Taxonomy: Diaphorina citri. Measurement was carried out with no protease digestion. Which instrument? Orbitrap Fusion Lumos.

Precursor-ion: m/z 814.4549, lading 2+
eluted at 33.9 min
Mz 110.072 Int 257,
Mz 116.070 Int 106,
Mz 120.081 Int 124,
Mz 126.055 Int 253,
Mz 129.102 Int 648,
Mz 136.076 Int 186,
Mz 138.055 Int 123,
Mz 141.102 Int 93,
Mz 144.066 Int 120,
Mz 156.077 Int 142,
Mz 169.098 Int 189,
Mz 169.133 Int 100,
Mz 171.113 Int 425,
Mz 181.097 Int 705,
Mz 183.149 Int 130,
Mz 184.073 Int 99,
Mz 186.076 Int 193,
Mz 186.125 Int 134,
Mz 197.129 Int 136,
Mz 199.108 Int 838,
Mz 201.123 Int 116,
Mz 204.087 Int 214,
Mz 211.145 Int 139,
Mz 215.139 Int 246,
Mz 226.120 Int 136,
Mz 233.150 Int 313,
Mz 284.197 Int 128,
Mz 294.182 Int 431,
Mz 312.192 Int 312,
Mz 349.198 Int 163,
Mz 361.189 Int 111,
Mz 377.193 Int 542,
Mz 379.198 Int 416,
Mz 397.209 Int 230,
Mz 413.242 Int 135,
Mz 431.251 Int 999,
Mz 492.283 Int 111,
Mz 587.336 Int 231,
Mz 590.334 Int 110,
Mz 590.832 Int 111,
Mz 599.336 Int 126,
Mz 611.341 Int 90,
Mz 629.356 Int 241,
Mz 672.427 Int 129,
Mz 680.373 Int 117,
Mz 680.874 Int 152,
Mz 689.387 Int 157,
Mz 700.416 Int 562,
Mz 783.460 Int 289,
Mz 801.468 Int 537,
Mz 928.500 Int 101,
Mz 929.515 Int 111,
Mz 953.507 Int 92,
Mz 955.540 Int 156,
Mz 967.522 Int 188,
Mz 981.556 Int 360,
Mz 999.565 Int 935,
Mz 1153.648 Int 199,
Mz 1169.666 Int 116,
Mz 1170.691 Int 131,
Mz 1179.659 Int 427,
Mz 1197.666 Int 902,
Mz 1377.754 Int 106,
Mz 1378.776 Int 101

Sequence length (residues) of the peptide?
The peptide has 16 residues.

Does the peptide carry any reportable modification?
No, none.

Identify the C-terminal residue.
Threonine [T].

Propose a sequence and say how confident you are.
APAHPIITPTPTPTIT
Estimated confidence: very high, 99%

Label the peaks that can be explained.
110.072 -> immonium H, 141.102 -> a2, 169.098 -> b2, 171.113 -> int(TP-CO), 181.097 -> int(TP-H2O), 183.149 -> int(PI-CO), 199.108 -> int(TP), 211.145 -> int(PI), 215.139 -> y2-H2O, 233.150 -> y2, 294.182 -> int(ITP-H2O), 312.192 -> int(ITP), 349.198 -> a4, 377.193 -> b4, 397.209 -> int(TPTP), 413.242 -> y4-H2O, 431.251 -> y4, 587.336 -> b6, 590.334 -> b12-H2O^2, 590.832 -> b12-H2O^2 M+1, 599.336 -> b12^2, 611.341 -> y6-H2O, 629.356 -> y6, 689.387 -> b14-H2O^2, 700.416 -> b7, 783.460 -> b8-H2O, 801.468 -> b8, 928.500 -> y9, 981.556 -> b10-H2O, 999.565 -> b10, 1169.666 -> a12, 1179.659 -> b12-H2O, 1197.666 -> b12, 1377.754 -> b14-H2O

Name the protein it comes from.
ADP-ribosylation factor GTPase-activating protein 2-like (LOC103524818, A0A1S4ET80), residues 168 to 183.